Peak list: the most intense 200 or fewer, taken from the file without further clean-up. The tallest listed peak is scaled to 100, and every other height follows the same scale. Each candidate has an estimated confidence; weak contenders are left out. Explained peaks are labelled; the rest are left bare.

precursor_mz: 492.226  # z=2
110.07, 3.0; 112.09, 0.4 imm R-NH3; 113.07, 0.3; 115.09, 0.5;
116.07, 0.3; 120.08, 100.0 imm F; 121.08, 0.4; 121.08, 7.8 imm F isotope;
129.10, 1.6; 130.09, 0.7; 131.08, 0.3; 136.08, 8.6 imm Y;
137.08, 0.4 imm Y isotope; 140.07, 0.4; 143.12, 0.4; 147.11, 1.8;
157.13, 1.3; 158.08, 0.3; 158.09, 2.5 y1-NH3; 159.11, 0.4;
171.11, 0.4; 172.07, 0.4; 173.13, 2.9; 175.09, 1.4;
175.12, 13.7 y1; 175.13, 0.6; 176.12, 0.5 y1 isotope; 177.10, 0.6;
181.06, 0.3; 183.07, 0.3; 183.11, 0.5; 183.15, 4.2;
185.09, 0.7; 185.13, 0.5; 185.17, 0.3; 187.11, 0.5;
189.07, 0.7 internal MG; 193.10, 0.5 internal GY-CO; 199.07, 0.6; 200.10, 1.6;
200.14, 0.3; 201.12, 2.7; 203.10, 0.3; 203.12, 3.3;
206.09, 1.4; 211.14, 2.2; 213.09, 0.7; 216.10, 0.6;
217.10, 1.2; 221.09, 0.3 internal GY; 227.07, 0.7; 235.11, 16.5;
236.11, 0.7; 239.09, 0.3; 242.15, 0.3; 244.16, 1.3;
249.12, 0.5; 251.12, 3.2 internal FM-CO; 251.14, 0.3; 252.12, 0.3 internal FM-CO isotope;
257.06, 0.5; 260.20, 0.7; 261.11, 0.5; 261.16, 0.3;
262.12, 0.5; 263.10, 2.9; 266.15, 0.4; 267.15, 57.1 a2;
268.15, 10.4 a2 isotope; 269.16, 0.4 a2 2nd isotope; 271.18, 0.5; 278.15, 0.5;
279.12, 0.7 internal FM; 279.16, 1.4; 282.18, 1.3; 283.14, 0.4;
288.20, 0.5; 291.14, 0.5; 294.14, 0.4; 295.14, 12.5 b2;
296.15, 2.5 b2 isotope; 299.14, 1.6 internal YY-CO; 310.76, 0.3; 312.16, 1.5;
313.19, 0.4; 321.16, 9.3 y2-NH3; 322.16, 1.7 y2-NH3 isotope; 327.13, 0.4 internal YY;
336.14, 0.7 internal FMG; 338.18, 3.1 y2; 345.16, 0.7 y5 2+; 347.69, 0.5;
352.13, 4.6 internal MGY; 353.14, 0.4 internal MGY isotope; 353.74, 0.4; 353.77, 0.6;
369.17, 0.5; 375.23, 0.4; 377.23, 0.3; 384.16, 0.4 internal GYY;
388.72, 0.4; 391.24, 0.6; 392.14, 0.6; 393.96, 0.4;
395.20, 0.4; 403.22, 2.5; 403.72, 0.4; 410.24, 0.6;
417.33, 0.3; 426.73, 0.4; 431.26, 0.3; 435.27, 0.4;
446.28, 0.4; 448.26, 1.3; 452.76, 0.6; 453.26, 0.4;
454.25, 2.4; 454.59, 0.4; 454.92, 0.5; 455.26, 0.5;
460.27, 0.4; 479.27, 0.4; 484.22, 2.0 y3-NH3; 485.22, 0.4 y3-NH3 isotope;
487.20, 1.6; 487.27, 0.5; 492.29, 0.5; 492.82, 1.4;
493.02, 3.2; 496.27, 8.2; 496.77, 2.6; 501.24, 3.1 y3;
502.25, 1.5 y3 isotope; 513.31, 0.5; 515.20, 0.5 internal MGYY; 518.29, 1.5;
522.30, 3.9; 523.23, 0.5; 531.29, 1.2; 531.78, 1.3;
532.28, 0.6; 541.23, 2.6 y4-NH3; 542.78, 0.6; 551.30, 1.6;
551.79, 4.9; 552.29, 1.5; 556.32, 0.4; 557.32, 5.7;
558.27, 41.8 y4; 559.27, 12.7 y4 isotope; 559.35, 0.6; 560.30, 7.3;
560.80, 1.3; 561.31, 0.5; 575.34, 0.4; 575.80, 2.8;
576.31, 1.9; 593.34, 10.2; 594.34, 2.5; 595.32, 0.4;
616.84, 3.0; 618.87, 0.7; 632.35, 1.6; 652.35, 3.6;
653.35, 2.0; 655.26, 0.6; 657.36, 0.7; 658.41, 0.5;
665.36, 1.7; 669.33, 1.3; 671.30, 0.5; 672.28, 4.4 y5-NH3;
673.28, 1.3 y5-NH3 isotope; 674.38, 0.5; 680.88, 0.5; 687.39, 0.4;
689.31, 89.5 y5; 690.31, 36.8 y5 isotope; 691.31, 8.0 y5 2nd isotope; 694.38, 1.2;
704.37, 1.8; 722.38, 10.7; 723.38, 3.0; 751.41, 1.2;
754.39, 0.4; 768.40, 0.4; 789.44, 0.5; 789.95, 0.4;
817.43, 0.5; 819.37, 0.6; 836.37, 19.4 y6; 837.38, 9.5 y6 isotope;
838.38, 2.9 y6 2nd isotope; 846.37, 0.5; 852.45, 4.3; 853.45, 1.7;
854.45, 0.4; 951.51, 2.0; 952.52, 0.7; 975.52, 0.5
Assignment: FFMGYYR
Estimated confidence: 0.99
Mods: none | Formula: C49H62N10O10S | Theoretical neutral mass: 982.4371 Da | Cleavages seen: 6 of 6 | Observed mass: 982.437 Da

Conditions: organism=Homo sapiens. The spectra were recorded with HCD fragmentation.